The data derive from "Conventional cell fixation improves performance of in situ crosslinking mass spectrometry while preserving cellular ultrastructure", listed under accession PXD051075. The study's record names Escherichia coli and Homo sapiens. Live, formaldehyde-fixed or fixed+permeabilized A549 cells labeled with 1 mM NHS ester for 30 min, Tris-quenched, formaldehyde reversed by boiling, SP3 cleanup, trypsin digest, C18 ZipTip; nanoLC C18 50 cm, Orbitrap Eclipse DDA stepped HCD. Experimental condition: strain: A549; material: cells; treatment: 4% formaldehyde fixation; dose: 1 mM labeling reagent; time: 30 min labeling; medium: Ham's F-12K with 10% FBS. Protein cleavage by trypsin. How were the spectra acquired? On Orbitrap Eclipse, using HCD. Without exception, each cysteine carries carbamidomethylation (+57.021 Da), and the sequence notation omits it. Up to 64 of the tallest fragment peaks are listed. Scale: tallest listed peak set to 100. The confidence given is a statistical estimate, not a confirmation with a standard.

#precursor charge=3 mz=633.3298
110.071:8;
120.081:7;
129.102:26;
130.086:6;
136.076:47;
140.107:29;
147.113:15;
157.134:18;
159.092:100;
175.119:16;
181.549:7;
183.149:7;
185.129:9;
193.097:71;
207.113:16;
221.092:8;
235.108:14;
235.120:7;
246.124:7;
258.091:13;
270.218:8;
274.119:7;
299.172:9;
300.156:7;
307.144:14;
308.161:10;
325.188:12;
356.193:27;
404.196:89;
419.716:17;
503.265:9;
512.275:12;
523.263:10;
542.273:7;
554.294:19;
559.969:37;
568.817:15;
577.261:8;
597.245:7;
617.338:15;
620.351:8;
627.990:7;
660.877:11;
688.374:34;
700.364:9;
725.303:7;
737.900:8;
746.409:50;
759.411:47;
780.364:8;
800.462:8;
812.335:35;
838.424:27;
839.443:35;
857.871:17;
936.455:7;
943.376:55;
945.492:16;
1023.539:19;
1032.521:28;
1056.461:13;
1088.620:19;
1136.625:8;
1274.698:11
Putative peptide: GYWGNK(prop)IGKPHTVPCK
Estimated probability: 0.90
Other possibilities: -
Elemental formula: C87H132N24O22S
Calculated monoisotopic mass: 1896.9669 Da
Error: +0.4 ppm
Bonds covered: 10 of 15
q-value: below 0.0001
Species: Homo sapiens
Interpreted peaks:
- imm. W, 159.09
- y3, 404.20
- a2, 193.10
- y13²⁺, 746.41
- imm. Y, 136.08
- y14³⁺, 559.97
- y14²⁺, 839.44
- y7, 838.42
- int GNK(prop), 356.19
- y1-H2O, 129.10
- y9, 1023.54
- y7²⁺, 419.72
- y10²⁺, 568.82
- y1, 147.11
- y2, 307.14
- int PC, 258.09
- y9²⁺, 512.28
- y11²⁺, 660.88
- int NK(prop), 299.17
- y4, 503.27
- b2, 221.09
- imm. H, 110.07
- y13-NH3²⁺, 737.90
- y10, 1136.63
- int WGNK(prop), 542.27
- int PH, 235.12
- y1-NH3, 130.09